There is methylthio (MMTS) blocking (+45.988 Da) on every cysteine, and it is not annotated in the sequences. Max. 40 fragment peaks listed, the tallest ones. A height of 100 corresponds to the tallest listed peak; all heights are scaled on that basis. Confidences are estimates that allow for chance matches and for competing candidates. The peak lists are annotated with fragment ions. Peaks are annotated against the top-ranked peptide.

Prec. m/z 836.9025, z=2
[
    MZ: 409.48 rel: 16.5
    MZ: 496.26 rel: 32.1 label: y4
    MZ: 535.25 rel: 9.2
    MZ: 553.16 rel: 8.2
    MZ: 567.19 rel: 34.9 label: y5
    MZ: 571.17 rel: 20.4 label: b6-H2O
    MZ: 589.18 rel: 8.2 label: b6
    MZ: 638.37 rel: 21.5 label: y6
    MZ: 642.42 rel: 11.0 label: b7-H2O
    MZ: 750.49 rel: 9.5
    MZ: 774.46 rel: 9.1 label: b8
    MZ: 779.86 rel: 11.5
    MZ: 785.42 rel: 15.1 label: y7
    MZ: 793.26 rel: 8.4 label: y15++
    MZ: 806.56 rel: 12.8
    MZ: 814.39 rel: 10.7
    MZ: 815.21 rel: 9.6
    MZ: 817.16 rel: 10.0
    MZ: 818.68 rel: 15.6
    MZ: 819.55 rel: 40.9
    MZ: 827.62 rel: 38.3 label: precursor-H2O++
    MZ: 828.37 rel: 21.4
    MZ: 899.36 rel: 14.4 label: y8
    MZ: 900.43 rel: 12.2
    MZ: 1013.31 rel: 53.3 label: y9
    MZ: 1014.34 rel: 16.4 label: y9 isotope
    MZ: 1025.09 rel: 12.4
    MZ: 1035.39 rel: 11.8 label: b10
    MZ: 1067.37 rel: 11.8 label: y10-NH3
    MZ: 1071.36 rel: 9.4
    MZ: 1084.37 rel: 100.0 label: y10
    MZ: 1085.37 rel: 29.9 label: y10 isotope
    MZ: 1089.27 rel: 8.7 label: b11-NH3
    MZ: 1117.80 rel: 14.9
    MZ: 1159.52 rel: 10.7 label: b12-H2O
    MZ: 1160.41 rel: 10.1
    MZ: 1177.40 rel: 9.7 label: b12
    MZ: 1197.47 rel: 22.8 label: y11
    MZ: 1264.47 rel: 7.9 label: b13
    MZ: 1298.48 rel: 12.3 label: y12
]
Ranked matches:
1) STDATIANNFAASSFR (confident)
Modifications: none
Elemental formula: C71H109N21O26
Calculated mass: 1671.7853 Da
Error: +3.1 ppm
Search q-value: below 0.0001
Residues whose order the peaks leave open: T2-A4, S14-R16

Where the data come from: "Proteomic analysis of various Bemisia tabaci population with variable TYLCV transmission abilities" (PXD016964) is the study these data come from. Sample organism: Bemisia tabaci. Recorded for this sample: material: whole adult insects; medium: cotton seedlings. The proteins underwent trypsin digestion. For these measurements the instrument was LTQ Orbitrap Velos. Fragments were measured at unit resolution, so match them within 0.5 m/z.